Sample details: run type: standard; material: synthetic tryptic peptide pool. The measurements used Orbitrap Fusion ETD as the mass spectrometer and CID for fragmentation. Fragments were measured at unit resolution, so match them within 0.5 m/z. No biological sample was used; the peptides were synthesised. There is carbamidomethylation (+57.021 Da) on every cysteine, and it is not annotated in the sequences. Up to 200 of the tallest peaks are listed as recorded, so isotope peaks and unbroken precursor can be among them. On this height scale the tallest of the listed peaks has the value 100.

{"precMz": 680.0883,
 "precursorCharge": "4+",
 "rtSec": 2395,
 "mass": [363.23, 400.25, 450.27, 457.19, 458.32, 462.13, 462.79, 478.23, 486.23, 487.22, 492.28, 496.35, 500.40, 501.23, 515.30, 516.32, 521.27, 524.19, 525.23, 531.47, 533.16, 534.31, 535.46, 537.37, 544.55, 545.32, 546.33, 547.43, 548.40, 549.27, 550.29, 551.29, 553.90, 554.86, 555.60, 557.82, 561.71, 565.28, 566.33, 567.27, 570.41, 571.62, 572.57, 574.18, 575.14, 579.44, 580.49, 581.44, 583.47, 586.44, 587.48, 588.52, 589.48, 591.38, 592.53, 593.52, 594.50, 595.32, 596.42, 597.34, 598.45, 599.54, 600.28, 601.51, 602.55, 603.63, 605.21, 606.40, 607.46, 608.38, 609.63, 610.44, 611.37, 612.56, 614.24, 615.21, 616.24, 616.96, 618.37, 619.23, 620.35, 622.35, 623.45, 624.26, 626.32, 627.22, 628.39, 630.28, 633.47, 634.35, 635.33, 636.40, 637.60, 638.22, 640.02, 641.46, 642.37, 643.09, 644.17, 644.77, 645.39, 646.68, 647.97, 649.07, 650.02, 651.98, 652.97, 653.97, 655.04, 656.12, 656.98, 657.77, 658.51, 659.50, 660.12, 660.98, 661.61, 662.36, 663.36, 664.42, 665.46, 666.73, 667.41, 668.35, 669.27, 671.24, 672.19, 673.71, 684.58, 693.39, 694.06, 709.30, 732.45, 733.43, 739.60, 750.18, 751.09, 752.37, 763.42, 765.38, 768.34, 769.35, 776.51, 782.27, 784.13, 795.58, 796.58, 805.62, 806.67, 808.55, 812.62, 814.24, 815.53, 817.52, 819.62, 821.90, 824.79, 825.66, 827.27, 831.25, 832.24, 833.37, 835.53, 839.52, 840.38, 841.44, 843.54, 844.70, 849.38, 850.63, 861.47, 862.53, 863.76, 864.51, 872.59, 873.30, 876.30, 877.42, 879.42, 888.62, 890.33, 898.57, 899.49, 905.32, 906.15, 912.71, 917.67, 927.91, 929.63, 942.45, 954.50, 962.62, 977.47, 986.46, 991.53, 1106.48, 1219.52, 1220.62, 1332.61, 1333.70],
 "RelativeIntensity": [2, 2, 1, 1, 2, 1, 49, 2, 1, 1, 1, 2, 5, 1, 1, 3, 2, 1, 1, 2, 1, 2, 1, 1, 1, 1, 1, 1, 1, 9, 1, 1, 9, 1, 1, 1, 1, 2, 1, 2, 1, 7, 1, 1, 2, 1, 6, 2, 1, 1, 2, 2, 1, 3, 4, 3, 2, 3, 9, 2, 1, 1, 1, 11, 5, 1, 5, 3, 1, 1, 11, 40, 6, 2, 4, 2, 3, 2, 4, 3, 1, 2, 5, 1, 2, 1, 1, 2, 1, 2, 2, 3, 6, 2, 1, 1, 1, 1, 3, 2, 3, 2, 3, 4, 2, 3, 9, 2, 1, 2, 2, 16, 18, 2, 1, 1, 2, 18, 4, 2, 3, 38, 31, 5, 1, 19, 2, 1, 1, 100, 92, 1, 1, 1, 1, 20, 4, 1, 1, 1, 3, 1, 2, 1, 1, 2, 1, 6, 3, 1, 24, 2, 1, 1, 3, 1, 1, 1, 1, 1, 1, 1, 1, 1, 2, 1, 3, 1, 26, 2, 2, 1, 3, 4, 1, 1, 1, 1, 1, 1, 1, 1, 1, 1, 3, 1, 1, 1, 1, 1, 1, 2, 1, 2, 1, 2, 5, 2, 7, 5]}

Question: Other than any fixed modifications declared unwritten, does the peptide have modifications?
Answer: No.

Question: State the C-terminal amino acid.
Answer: Residue: arginine (R).

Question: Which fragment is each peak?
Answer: 400.25 [y3], 462.79 [y12+++], 553.90 [b10++], 601.51 [b11-H2O++ or y5-NH3], 610.44 [b11++], 618.37 [y5], 652.97 [y17+++], 657.77 [b12-H2O++], 666.73 [b12++], 693.39 [y12++], 750.18 [y13++], 849.38 [y22+++], 1219.52 [b11], 1220.62 [b11 isotope], 1332.61 [b12], 1333.70 [b12 isotope]

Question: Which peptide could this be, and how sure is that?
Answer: {"TAMSSHFTQDLLPEQGIQDAFPKR": "almost certain"}

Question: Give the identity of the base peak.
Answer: m/z 693.39 represents y12++, namely the last 12 residues (PEQGIQDAFPKR), charge 2+.

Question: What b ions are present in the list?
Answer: b10, b11 and b12.

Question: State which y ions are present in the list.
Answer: y3, y5, y12, y13, y17 and y22.